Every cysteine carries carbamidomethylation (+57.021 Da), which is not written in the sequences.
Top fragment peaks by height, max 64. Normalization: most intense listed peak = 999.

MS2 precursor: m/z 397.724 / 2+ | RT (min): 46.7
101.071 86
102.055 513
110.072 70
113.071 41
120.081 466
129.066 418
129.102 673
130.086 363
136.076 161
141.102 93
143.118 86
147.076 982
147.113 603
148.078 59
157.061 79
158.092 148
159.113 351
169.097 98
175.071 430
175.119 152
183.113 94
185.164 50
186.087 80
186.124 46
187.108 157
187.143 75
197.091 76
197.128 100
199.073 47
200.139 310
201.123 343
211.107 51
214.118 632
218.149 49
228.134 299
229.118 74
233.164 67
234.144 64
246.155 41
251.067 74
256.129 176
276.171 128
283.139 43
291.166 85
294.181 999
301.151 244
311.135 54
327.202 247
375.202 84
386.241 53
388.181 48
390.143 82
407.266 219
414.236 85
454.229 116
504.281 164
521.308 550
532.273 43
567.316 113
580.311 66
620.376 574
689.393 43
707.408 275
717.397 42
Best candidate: SSVNIFK
ID confidence: 0.99
Backbone bonds with an ion: 6 of 6
Order not shown by the fragments: none
Annotation:
101.071 86 unassigned
102.055 513 unassigned
110.072 70 unassigned
113.071 41 unassigned
120.081 466 imm(F)
129.066 418 unassigned
129.102 673 y1-H2O
130.086 363 y1-NH3
136.076 161 unassigned
141.102 93 unassigned
143.118 86 unassigned
147.076 982 a2
147.113 603 y1
148.078 59 a2 isotope
157.061 79 b2-H2O
158.092 148 unassigned
159.113 351 int(SV-CO)
169.097 98 int(SV-H2O)
175.071 430 b2
175.119 152 unassigned
183.113 94 unassigned
185.164 50 unassigned
186.087 80 unassigned
186.124 46 int(VN-CO)
187.108 157 int(SV)
187.143 75 unassigned
197.091 76 unassigned
197.128 100 unassigned
199.073 47 unassigned
200.139 310 int(NI-CO)
201.123 343 unassigned
211.107 51 unassigned
214.118 632 int(VN)
218.149 49 unassigned
228.134 299 int(NI)
229.118 74 unassigned
233.164 67 unassigned
234.144 64 unassigned
246.155 41 unassigned
251.067 74 unassigned
256.129 176 b3-H2O
276.171 128 y2-H2O
283.139 43 int(SVN-H2O)
291.166 85 unassigned
294.181 999 y2
301.151 244 int(SVN)
311.135 54 unassigned
327.202 247 int(VNI)
375.202 84 int(NIF)
386.241 53 unassigned
388.181 48 b4
390.143 82 unassigned
407.266 219 y3
414.236 85 int(SVNI)
454.229 116 unassigned
504.281 164 y4-NH3
521.308 550 y4
532.273 43 unassigned
567.316 113 unassigned
580.311 66 unassigned
620.376 574 y5
689.393 43 y6-H2O
707.408 275 y6
717.397 42 unassigned

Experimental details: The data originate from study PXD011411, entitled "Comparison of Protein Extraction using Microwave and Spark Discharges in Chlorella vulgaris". Taxon: Chlorella vulgaris. Experimental condition: material: whole cells; treatment: spark discharge; extract: pellet; time: directly processed. Protease for the digest: trypsin. Data were collected with HCD fragmentation on Q Exactive.